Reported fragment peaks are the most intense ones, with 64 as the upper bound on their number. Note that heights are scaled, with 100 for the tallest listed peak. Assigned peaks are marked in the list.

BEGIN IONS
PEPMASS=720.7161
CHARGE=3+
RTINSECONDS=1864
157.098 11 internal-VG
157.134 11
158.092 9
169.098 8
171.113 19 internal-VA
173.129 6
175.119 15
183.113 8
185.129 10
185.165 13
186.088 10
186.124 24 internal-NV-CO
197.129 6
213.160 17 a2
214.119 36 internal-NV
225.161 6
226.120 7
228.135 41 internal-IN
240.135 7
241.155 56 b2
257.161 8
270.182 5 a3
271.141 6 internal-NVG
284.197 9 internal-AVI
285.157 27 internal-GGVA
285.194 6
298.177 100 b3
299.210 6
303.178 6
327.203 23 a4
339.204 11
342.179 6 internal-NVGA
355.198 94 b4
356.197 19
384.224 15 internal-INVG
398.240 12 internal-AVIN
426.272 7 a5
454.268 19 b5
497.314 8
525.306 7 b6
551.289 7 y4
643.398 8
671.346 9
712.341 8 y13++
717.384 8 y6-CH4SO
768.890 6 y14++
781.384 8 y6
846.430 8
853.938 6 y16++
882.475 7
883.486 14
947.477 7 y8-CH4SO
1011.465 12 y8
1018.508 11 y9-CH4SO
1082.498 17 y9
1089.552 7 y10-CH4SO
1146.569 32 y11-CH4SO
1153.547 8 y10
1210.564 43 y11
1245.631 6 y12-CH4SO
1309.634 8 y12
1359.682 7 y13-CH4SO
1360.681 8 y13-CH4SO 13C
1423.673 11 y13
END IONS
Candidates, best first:
- [Formyl]-IVGGVAVINVGAATETEM[Oxidation]KEK - strong, 85%
- anything else - very weak, 15%
Mods: formylation on the N-terminus and oxidation on M18; Elemental formula: C92H158N24O33S; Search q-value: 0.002

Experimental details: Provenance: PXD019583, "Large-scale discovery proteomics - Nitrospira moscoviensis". Species: Nitrospira moscoviensis. Sample details: strain: M-1; genome: NZ_CP011801.1; material: cells; medium: NOB mineral salts medium with nitrite; setting: membrane bioreactor, steady state; extract: membrane protein fraction (DDM solubilised). The enzyme used for digestion was trypsin. Instrument for these spectra: Q Exactive.